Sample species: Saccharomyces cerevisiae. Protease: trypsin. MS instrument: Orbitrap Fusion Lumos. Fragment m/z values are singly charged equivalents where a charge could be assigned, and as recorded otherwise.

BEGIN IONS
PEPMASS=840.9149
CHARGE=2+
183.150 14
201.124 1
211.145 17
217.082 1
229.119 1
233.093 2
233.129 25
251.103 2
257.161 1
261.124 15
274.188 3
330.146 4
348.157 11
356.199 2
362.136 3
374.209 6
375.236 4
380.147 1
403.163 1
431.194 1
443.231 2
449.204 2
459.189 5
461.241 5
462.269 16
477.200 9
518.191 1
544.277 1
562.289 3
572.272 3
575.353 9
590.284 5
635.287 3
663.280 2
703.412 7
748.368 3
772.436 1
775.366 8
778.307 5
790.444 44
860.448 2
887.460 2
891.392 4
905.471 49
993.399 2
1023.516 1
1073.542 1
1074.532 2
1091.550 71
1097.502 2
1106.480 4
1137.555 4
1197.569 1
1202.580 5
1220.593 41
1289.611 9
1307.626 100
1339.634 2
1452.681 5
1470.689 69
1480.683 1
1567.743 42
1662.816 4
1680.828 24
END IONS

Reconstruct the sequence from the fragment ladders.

At charge 2+, a precursor m/z of 840.9149 gives a neutral mass of 1679.815 Da.

y ions: C-terminus first, starting mass water plus a proton (19.018):
y2 274.188: +255.170 = a gap that could be R + V
y3 375.236: +101.048 = T
y4 462.269: +87.033 = S
y5 575.353: +113.084 = L/I
y6 703.412: +128.059 = Q
y7 790.444: +87.032 = S
y8 905.471: +115.027 = D
y9 1091.550: +186.079 = W
y10 1220.593: +129.043 = E
y11 1307.626: +87.033 = S
y12 1470.689: +163.063 = Y
y13 1567.743: +97.054 = P
Delta (MH+ - last y): 113.08 = L/I

b ions, from the N-terminus, starting at a proton (1.007):
b2 211.145: +210.138 = a gap that could be L/I + P
b3 374.209: +163.064 = Y
b4 461.241: +87.032 = S
b5 590.284: +129.043 = E
b7 891.392: +301.108 = a gap that could be D + W
b9 1106.480: +215.088 = a gap that could be N + T, or Q + S

Combined: LPYSEWDSQLST(255.170 Da). These steps give only the mass of each gap. Mass does not tell L from I, so L stands for either.

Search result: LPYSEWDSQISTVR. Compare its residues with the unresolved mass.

Gap 255.170 -> VR (255.170)
Its calculated mass is 1679.816 Da, and the precursor gives 1679.815.

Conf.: firm
Peak annotations:
183.150 → a2
201.124 → internal-IS
211.145 → b2
217.082 → internal-SE
233.093 → internal-YS-H2O
233.129 → internal-PY-CO
251.103 → internal-YS
257.161 → y2-NH3
261.124 → internal-PY
274.188 → y2
330.146 → internal-PYS-H2O
348.157 → internal-PYS
356.199 → b3-H2O
362.136 → internal-YSE-H2O
374.209 → b3
375.236 → y3
380.147 → internal-YSE
403.163 → internal-SEW
443.231 → b4-H2O
461.241 → b4
462.269 → y4
477.200 → internal-PYSE
518.191 → internal-SEWD
562.289 → a5
572.272 → b5-H2O
575.353 → y5
590.284 → b5
663.280 → internal-PYSEW
703.412 → y6
772.436 → y7-H2O
775.366 → y13-H2O++
778.307 → internal-PYSEWD
790.444 → y7
887.460 → y8-H2O
891.392 → b7
905.471 → y8
1073.542 → y9-H2O
1074.532 → y9-NH3
1091.550 → y9
1106.480 → b9
1202.580 → y10-H2O
1220.593 → y10
1289.611 → y11-H2O
1307.626 → y11
1452.681 → y12-H2O
1470.689 → y12
1567.743 → y13
1680.828 → prec